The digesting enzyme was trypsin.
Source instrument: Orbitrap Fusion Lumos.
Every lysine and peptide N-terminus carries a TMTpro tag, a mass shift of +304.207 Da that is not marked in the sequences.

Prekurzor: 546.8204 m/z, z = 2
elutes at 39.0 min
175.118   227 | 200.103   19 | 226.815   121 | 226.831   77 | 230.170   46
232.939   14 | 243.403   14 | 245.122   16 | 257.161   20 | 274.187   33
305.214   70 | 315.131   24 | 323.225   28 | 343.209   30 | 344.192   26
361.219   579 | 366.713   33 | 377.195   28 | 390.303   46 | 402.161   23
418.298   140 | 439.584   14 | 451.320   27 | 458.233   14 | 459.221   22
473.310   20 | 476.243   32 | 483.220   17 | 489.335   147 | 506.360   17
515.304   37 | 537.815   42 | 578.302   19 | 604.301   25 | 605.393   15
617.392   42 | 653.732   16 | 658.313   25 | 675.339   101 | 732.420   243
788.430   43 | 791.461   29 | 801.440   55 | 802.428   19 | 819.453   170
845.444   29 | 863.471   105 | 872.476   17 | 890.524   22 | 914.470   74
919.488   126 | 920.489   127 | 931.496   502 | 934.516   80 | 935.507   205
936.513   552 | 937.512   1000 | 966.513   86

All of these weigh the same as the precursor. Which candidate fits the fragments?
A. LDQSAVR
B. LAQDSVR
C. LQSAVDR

B

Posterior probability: 99%
Identified fragments: 361.219 = y3 | 732.420 = b4 | 175.118 = y1 | 819.453 = b5 | 489.335 = b2 | 418.298 = b1 | 675.339 = y6 | 305.214 = tag ion | 801.440 = b5-18 | 390.303 = a1 | 537.815 = p-18^2+ | 617.392 = b3 | 274.187 = y2 | 476.243 = y4 | 343.209 = y3-18 | 791.461 = a5 | 344.192 = y3-17 | 604.301 = y5 | 658.313 = y6-17 | 315.131 = internal AQD | 402.161 = internal AQDS | 459.221 = y4-17 | 257.161 = y2-17 | 802.428 = b5-17 | 458.233 = y4-18